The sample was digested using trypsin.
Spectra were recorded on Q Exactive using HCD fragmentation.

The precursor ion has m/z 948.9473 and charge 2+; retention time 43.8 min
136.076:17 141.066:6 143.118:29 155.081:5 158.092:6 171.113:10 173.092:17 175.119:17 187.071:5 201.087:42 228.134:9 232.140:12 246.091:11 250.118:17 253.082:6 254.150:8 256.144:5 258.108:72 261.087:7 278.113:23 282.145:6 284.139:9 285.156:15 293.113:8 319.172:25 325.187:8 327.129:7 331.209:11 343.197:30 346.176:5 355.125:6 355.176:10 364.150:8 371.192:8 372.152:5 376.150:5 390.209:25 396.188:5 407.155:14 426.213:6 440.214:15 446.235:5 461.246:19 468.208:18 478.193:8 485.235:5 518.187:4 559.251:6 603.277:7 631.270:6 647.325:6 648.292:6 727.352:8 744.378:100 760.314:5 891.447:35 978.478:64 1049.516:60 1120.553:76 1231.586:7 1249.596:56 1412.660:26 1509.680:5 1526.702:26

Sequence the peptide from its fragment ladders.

Precursor m/z 948.9473 at 2+ works out to 1895.880 Da neutral mass.

y series (read from the C-terminus; start 19.018, water plus a proton):
y1 175.119: +156.101 = R
y2 232.140: +57.021 = G
y3 319.172: +87.032 = S
y4 390.209: +71.037 = A
y5 461.246: +71.037 = A
y6 647.325: +186.079 = W
y7 744.378: +97.053 = P
y8 891.447: +147.069 = F
y9 978.478: +87.031 = S
y10 1049.516: +71.038 = A
y11 1120.553: +71.037 = A
y12 1249.596: +129.043 = E
y13 1412.660: +163.064 = Y
y14 1526.702: +114.042 = N
The whole peptide (MH+) lies 370.19 above the last y ion, matching an unassigned stretch

The b series is read from the N-terminus and starts from a proton (1.007):
b2 201.087: +200.080 = a gap, perhaps A + E
b3 258.108: +57.021 = G
b4 371.192: +113.084 = L/I
b5 485.235: +114.043 = N
b6 648.292: +163.057 = Y

Combined: (200.080 Da)GLNYEAASFPWAASGR. These steps give only the mass of each gap. Mass does not tell L from I, so L stands for either.

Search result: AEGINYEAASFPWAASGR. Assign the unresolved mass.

The gap of 200.080 is AE, calculated 200.080.
Whole peptide: calculated 1895.880 Da, measured 1895.880.

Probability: 0.99
Peak assignments: y7 (744.38) | y11 (1120.55) | b3 (258.11) | y9 (978.48) | y10 (1049.52) | y12 (1249.60) | b2 (201.09) | y8 (891.45) | a4 (343.20) | GI-CO internal (143.12) | y13 (1412.66) | y14 (1526.70) | y3 (319.17) | y4 (390.21) | NY internal (278.11) | y5 (461.25) | b5-NH3 (468.21) | NY-CO internal (250.12) | immonium Y (136.08) | a2 (173.09) | y1 (175.12) | GIN internal (285.16) | NYE internal (407.16) | y2 (232.14) | PWA internal (355.18) | GI internal (171.11) | PW internal (284.14) | IN internal (228.13) | YEA internal (364.15) | b4 (371.19) | YE internal (293.11) | y7-NH3 (727.35) | NYEA internal (478.19) | y12-H2O (1231.59) | y1-NH3 (158.09) | b6 (648.29) | b6-NH3 (631.27) | y6 (647.33) | PWAA internal (426.21) | PW-CO internal (256.14) | EG internal (187.07) | b5 (485.24) | y14-NH3 (1509.68) | b7-NH3 (760.31)